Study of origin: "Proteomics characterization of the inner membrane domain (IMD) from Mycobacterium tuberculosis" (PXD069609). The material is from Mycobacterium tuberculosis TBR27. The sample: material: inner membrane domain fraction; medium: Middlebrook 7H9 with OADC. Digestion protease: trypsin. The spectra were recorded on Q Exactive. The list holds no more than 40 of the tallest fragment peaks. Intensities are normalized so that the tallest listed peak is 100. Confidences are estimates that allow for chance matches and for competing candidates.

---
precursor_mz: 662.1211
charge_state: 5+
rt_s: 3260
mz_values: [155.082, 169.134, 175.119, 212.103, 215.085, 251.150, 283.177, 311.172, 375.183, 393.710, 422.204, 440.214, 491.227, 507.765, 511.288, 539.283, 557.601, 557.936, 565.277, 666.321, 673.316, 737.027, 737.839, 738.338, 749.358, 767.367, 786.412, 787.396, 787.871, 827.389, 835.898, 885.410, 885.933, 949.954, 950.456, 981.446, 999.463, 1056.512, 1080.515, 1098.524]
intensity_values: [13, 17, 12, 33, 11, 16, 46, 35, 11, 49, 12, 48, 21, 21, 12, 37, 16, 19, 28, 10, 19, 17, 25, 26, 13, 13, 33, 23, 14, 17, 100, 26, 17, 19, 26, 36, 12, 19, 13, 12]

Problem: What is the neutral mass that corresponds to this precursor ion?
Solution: Neutral mass = 5 × (m/z − 1.00728) = 3305.569 Da.

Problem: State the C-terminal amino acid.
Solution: That is arginine (R).

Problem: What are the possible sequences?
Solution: LHEGQTTMTVPGGVEVPVETDDIDHFGNRR 0.99

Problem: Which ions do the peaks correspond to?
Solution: 155.082 internal PG, 175.119 y1, 212.103 internal PGG, 251.150 b2, 311.172 internal VPGG, 375.183 b7-H2O²⁺, 393.710 y6²⁺, 440.214 internal PGGVE, 491.227 b9-H2O²⁺, 507.765 y8²⁺, 539.283 internal PGGVEV, 557.601 y14³⁺, 557.936 y14³⁺ 13C, 565.277 b5, 666.321 b6, 673.316 y11²⁺, 737.027 y20³⁺, 737.839 y12²⁺, 738.338 y12²⁺ 13C, 749.358 b7-H2O, 767.367 b7, 786.412 y6, 827.389 y14-NH3²⁺, 835.898 y14²⁺, 949.954 y16²⁺, 950.456 y16²⁺ 13C, 981.446 b9-H2O, 999.463 b9, 1056.512 y19²⁺, 1080.515 b10-H2O, 1098.524 b10

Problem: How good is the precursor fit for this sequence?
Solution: Theoretical m/z = 662.1220, thus error = -1.3 ppm.